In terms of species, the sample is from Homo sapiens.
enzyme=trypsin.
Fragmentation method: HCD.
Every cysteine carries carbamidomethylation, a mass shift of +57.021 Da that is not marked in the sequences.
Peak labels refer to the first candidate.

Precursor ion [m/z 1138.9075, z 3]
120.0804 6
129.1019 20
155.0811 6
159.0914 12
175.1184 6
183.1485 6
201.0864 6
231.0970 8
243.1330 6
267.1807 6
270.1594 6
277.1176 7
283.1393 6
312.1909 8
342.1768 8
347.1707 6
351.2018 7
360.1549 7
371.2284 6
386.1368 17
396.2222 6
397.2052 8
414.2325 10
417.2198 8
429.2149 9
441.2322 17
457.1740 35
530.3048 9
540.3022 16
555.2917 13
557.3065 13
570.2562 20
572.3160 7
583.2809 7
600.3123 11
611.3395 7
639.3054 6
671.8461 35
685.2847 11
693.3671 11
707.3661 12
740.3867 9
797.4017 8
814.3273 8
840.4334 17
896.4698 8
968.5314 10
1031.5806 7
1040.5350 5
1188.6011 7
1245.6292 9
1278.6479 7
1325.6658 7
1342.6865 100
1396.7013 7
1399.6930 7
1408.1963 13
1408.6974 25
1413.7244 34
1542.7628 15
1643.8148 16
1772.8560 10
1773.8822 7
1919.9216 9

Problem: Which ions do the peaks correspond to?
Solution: y1 (175.12), y3 (417.22), y4 (530.30), y5 (693.37), y6 (840.43), y7 (968.53), y10 (1245.63), y11 (1342.69), y11++ (671.85), y12 (1413.72), y12++ (707.37), y13 (1542.76), y14 (1643.81), y15 (1772.86), y16 (1919.92), y25++ (1408.20), b3 (414.23), b4 (600.31), b8 (1040.54), b12 (1396.70), y11-NH3 (1325.67), y25-NH3++ (1399.69), b2-H2O (267.18), b3-H2O (396.22), b3-NH3 (397.21), b4-NH3 (583.28), a4 (572.32), PG internal (155.08), AE internal (201.09), TE internal (231.10), LE internal (243.13), FE internal (277.12), APGG internal (283.14), PLT internal (312.19), LEW internal (429.21), PLTE internal (441.23), PLTEV internal (540.30), PLTEVA internal (611.34), immonium F (120.08), immonium W (159.09), y25++ isotope (1408.70)

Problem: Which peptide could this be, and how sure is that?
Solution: [Carbamyl]-KLEWPLTEVAEGVFETEAPGGYKFYLQNR (confidence 0.99)

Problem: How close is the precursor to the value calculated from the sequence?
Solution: The calculated m/z is 1138.9050, so the error is +2.2 ppm.

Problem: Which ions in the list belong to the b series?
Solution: b3, b4, b8 and b12.

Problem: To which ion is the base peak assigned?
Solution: The m/z 1342.6865 peak is y11, meaning the last 11 residues (PGGYKFYLQNR), charge 1+.

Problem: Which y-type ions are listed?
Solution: y1, y3, y4, y5, y6, y7, y10, y11, y12, y13, y14, y15, y16 and y25.